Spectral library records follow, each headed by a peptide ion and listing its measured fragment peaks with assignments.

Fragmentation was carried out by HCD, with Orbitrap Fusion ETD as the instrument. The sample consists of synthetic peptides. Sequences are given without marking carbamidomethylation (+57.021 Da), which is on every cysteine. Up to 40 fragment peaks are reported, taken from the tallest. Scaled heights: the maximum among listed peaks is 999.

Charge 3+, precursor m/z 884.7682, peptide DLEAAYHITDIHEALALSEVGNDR
110.07 690 imm H
175.12 353 y1
201.12 570 a2
229.12 322 b2
251.15 196 internal-HI
271.13 526
358.16 312 b3
429.20 299 b4
454.26 201
455.27 210
461.21 259 y4
500.23 301 b5
560.28 363 y5
689.31 288 y6
690.33 409 b12 2+
693.36 734
754.85 607 b13 2+
755.35 870 b13 2+ 13C
755.84 260 b13 2+ 13C2
776.35 951 y7
790.37 717 b14 2+
790.87 999 b14 2+ 13C
821.44 638
846.91 208 b15 2+
847.41 458
882.43 213 b16 2+
882.94 397 b16 2+ 13C
889.44 775 y8
927.47 211
960.47 941 y9
996.00 326
1031.56 238
1073.55 510 y10
1077.53 245
1129.51 447 b10
1144.59 586 y11
1242.59 317 b11
1243.61 336 b11 13C
1273.64 333 y12
1385.71 575
Est. probability: 0.99

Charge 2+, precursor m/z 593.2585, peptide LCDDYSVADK
110.07 152
120.08 126
129.10 165 y1-H2O
130.09 48 y1-NH3
131.12 290
133.04 53 imm C(cam)
136.08 171 imm Y
147.11 161 y1
157.13 39
159.09 30
159.11 44
175.12 57
178.21 99
178.22 32
183.11 35
201.12 52
215.14 38
246.13 116 a2
249.16 31
257.09 98
262.14 57 y2
274.12 223 b2
276.06 41 internal-CD
333.18 235 y3
357.15 33
391.10 33 internal-CDD
432.24 61 y4
519.28 167 y5
527.72 31 y9-H2O 2+
536.71 243 y9 2+
562.21 34
575.28 31
581.26 35
583.77 41
641.17 36
682.34 179 y6
797.37 207 y7
912.39 999 y8
924.41 38
1072.43 475 y9
Est. probability: 0.99